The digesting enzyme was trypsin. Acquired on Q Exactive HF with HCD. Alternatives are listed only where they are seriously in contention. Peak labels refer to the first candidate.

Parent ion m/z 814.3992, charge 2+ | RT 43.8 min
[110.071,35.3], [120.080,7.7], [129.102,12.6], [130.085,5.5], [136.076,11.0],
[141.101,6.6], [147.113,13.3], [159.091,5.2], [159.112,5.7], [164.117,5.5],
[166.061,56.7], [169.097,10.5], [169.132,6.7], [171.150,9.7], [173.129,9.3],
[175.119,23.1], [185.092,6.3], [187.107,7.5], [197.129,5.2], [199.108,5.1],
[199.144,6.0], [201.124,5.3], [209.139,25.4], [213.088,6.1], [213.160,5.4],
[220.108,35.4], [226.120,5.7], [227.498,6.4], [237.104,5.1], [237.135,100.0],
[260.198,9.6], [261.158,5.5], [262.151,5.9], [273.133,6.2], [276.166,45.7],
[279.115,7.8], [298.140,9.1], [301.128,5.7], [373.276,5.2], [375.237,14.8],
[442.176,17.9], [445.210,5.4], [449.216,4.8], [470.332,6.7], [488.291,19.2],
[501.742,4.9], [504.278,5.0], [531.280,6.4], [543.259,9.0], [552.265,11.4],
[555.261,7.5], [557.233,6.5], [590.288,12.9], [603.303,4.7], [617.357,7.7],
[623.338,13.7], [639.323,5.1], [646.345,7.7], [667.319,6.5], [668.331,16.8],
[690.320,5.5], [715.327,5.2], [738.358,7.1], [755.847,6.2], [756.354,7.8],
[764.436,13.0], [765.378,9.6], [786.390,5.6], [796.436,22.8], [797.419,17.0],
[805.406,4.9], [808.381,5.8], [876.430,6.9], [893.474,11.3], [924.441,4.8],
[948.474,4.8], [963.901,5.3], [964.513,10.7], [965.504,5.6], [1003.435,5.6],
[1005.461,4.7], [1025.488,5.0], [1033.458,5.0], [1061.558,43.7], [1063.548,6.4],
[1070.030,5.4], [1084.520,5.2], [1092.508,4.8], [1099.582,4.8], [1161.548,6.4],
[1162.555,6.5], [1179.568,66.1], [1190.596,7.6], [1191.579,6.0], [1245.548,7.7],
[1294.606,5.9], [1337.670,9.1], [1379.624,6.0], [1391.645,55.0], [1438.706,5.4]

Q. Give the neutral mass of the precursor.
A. 1626.784 Da = 2 × (m/z − 1.00728).

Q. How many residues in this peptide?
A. It has 14 residues.

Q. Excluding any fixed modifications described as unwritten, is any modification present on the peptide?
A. No, there is none to report.

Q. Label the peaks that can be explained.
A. 147.113 is y1 +K; 623.338 is y5; 738.358 is y6 +D; 924.441 is y7 +W; 1025.488 is y8 +T; 1179.568 is y10 +PG; 590.288 is y10 2+; 1294.606 is y11 +D; 1391.645 is y12 +P; 237.135 is b2 +VH; 449.216 is b4 +PD; 1005.461 is b9; 129.102 is y1-H2O; 130.085 is y1-NH3; 1161.548 is y10-H2O; 1162.555 is y10-NH3; 755.847 is y13-H2O 2+; 756.354 is y13-NH3 2+; 209.139 is a2; 557.233 is int PGTWD; 110.071 is imm. H; 120.080 is imm. F; 159.091 is imm. W

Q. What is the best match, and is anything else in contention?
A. VHPDPGTWDSFLEK (0.90)

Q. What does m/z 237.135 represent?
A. The ion at m/z 237.135 is b2, corresponding to the first 2 residues (VH), charge 1+.

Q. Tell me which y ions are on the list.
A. y1, y5, y6, y7, y8, y10, y11 and y12.